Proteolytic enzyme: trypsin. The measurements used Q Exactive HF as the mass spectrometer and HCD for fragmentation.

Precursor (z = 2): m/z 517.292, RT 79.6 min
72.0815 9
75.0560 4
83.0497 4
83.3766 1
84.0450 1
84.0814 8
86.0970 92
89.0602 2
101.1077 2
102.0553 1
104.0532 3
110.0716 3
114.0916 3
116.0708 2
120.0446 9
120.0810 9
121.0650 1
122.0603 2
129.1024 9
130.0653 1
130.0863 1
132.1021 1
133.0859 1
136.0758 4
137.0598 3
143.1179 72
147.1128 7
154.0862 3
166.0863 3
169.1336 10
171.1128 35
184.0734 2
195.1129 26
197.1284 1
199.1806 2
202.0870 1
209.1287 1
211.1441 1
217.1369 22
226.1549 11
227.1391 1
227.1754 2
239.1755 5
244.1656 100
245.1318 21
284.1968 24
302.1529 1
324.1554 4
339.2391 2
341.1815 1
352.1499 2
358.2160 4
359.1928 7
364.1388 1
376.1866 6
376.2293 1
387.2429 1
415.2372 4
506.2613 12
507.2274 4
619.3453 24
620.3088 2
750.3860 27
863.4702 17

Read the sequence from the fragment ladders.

The 2+ precursor ion, m/z 517.292, has neutral mass 1032.569 Da.

Beginning at water plus a proton (19.018), read the y ions from the C-terminus:
y1 147.1128: +128.0950 = K
y2 244.1656: +97.0528 = P
y3 359.1928: +115.0272 = D
y4 506.2613: +147.0685 = F
y5 619.3453: +113.0840 = L/I
y6 750.3860: +131.0407 = M
y7 863.4702: +113.0842 = L/I
MH+ exceeds the last y ion by 170.11, corresponding to possibly A + V, or G + L/I

b series, N-terminal residue first, counted from a proton (1.007):
b2 171.1128: +170.1055 = possibly A + V, or G + L/I
b3 284.1968: +113.0840 = L/I
b4 415.2372: +131.0404 = M

Result: [170.1055 Da]LMLFDPK, incomplete where a mass is shown. L is written for L/I.

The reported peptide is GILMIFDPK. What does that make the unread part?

The gap of 170.1055 is GI, calculated 170.106.
Peptide mass: 1032.568 Da (calculated).

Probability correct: 99%
Annotated peaks: y2+ 244.1656 | Imm-L/I 86.0970 | a2+ 143.1179 | b2+ 171.1128 | y6+ 750.3860 | y5+ 619.3453 | b3+ 284.1968 | internal LM-CO 217.1369 | internal LM 245.1318 | y7+ 863.4702 | y4+ 506.2613 | y2-H2O+ 226.1549 | y1-H2O+ 129.1024 | Imm-F 120.0810 | Imm-K-NH3 84.0814 | y1+ 147.1128 | y3+ 359.1928 | internal IFD 376.1866 | internal MIFD 507.2274 | b4+ 415.2372 | internal ILM 358.2160 | Imm-M 104.0532 | internal IL 227.1754 | Imm-K 101.1077 | internal IL-CO 199.1806 | y1-NH3+ 130.0863 | a4+ 387.2429 | y2-NH3+ 227.1391 | y3-H2O+ 341.1815